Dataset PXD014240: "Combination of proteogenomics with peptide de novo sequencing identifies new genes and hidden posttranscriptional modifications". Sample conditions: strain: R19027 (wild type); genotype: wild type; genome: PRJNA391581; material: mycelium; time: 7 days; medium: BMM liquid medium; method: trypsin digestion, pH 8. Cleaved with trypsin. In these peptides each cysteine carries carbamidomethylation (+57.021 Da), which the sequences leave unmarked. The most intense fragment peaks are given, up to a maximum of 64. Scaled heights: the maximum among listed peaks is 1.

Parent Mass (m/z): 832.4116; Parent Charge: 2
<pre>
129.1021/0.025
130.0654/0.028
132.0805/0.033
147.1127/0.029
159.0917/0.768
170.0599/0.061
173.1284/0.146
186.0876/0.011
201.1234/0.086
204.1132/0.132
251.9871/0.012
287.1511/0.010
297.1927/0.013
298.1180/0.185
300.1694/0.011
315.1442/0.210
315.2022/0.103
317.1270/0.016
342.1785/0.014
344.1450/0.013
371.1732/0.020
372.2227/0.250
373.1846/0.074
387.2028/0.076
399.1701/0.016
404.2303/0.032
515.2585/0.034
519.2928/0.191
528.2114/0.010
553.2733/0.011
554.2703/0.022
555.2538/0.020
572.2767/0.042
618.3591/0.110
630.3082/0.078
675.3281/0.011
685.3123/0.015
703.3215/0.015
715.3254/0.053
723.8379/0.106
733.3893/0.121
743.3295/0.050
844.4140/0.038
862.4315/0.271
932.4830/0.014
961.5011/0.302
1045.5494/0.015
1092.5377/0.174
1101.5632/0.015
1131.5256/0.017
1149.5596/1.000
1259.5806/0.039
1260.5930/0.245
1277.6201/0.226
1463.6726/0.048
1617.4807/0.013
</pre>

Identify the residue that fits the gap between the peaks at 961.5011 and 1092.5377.
The residue matching the gap of 131.0366 is methionine (M), residue mass 131.0405.

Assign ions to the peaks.
m/z 147.1127: y1
m/z 315.2022: y3
m/z 372.2227: y4
m/z 519.2928: y5
m/z 618.3591: y6
m/z 733.3893: y7
m/z 862.4315: y8
m/z 961.5011: y9
m/z 1092.5377: y10
m/z 1149.5596: y11
m/z 1277.6201: y12
m/z 201.1234: b2
m/z 387.2028: b3
m/z 515.2585: b4
m/z 572.2767: b5
m/z 703.3215: b6
m/z 129.1021: y1-H2O
m/z 297.1927: y3-H2O
m/z 844.4140: y8-H2O
m/z 1260.5930: y12-NH3
m/z 630.3082: y12-H2O^2
m/z 723.8379: y13-NH3^2
m/z 554.2703: b5-H2O
m/z 555.2538: b5-NH3
m/z 685.3123: b6-H2O
m/z 173.1284: a2
m/z 675.3281: a6
m/z 186.0876: int(QG)
m/z 287.1511: int(WQ-CO)
m/z 300.1694: int(LW)
m/z 315.1442: int(WQ)
m/z 317.1270: int(QGM)
m/z 344.1450: int(VED)
m/z 373.1846: int(FGPA)
m/z 159.0917: imm. W

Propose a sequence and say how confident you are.
* SLWQGMVEDVFGPAK | secure, 99%